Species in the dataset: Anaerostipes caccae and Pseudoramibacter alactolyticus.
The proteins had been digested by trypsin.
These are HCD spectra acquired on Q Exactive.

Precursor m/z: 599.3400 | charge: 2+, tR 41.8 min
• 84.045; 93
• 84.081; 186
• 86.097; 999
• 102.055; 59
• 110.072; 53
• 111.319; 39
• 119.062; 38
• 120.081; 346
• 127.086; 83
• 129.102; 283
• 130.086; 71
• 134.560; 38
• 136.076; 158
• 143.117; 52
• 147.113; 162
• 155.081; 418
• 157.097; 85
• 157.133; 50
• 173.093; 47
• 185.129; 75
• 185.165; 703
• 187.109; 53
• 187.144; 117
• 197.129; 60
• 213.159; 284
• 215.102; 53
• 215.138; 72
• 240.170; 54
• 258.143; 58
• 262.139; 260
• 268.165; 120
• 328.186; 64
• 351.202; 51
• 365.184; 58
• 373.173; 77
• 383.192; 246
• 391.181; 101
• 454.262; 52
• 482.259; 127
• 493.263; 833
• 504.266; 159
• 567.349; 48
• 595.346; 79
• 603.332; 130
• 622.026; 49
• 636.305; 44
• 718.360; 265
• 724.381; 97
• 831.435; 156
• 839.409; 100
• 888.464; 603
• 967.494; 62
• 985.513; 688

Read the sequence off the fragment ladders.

Since the precursor at m/z 599.3400 has charge 2+, its neutral mass is 1196.665 Da.

We read the y series from the C-terminus, starting from water plus a proton (19.018):
y1 147.113: +128.095 = K
y2 262.139: +115.026 = D
y3 391.181: +129.042 = E
y4 504.266: +113.085 = L/I
y5 603.332: +99.066 = V
y6 718.360: +115.028 = D
y7 831.435: +113.075 = L/I
y8 888.464: +57.029 = G
y9 985.513: +97.049 = P
Remaining mass between the last y ion and MH+: 212.16 = a gap, perhaps L/I + V

b series read N-terminus first; origin at a proton (1.007):
b2 213.159: +212.152 = a gap, perhaps L/I + V
b ion 595.346: +382.187 = a gap, left open

What the steps support is {212.152}PGLDVLEDK; they leave the rest open. Each L may be isoleucine.

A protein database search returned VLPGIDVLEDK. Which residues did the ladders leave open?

VL weighs 212.152, for the gap of 212.152.
Total: 1196.665 Da calculated, 1196.665 Da from the precursor.

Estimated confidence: almost certain
Ions assigned: imm. L/I 86.097, y(9)²⁺ 493.263, a(2) 185.165, y(9) 985.513, y(8) 888.464, internal PG 155.081, b(2) 213.159, y(1)-H2O 129.102, y(6) 718.360, y(2) 262.139, internal PGID 383.192, imm. K-NH3 84.081, y(1) 147.113, y(4) 504.266, y(7) 831.435, y(5) 603.332, internal PGIDV 482.259, internal LPG 268.165, y(3) 391.181, imm. E-H2O 84.045, internal PG-CO 127.086, b(6) 595.346, y(3)-H2O 373.173, y(1)-NH3 130.086, internal IDV 328.186, imm. E 102.055, internal DV 215.102, internal DV-CO 187.109, a(6) 567.349